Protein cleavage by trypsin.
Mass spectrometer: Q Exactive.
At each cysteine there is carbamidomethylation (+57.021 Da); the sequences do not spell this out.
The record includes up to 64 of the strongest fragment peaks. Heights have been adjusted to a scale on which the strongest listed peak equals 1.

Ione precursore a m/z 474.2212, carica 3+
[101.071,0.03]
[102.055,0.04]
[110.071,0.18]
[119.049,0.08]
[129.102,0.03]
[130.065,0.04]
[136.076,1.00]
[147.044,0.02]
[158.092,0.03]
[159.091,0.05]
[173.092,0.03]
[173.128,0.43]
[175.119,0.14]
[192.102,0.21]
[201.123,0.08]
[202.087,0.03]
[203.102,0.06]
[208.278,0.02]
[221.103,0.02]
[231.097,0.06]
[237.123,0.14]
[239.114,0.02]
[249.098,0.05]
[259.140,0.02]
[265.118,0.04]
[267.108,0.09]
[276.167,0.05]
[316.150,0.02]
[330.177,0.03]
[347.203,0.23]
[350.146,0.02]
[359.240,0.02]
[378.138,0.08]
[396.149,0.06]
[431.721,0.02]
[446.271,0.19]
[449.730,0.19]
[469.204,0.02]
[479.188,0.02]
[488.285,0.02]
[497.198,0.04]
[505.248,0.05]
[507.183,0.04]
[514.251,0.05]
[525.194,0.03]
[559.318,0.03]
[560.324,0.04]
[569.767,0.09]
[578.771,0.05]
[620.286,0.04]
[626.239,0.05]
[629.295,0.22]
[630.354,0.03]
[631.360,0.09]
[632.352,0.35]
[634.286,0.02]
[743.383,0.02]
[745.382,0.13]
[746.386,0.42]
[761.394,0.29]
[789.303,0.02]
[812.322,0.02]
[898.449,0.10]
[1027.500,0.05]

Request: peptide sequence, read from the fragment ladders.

The neutral mass of the precursor (m/z 474.2212, 3+) is 1419.642 Da.

The y series goes from the C-terminus, and its starting value is water plus a proton (19.018):
y1 175.119: +156.101 = R
y2 276.167: +101.048 = T
y3 347.203: +71.036 = A
y4 446.271: +99.068 = V
y5 632.352: +186.081 = W
y6 761.394: +129.042 = E
y7 898.449: +137.055 = H
y8 1027.500: +129.051 = E
Spacing between the final y ion and MH+: 393.15 = residues left unassigned

b ions, from the N-terminus, starting at a proton (1.007):
b2 265.118: +264.111 = a gap (could be T + Y, in either order)
b? 789.303: +524.185 = residues left unassigned

Between the cleavages of b 265.118 and y 1027.500, by the precursor mass: 129.04 = E

Putting the steps together: [264.111 Da]EEHEWVATR. This is not a full sequence.

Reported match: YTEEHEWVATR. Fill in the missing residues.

- YT: calculated 264.111, observed 264.111
The peptide's calculated mass is 1419.642 Da.

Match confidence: very high
Peak assignments:
136.076 → immonium Y
632.352 → y5
761.394 → y6
347.203 → y3
629.295 → y10^2
449.730 → y7^2
446.271 → y4
110.071 → immonium H
175.119 → y1
237.123 → a2
898.449 → y7
267.108 → EH internal
569.767 → y9-H2O^2
378.138 → EEH-H2O internal
231.097 → TE internal
396.149 → EEH internal
203.102 → TE-CO internal
1027.500 → y8
276.167 → y2
249.098 → EH-H2O internal
505.248 → y8-H2O^2
578.771 → y9^2
514.251 → y8^2
159.091 → immonium W
265.118 → b2
102.055 → immonium E
497.198 → TEEH internal
620.286 → y10-H2O^2
173.092 → AT internal
525.194 → EEHE internal
158.092 → y1-NH3
330.177 → y3-NH3
259.140 → y2-NH3
479.188 → b7-H2O^2
743.383 → y6-H2O
789.303 → b6
239.114 → EH-CO internal
Likely also present: TVDAAEALR/2 at m/z 473.25, with b2 201.123, b3 316.150, y3 359.240, y4 488.285, y5 559.318, y6 630.354, y7 745.382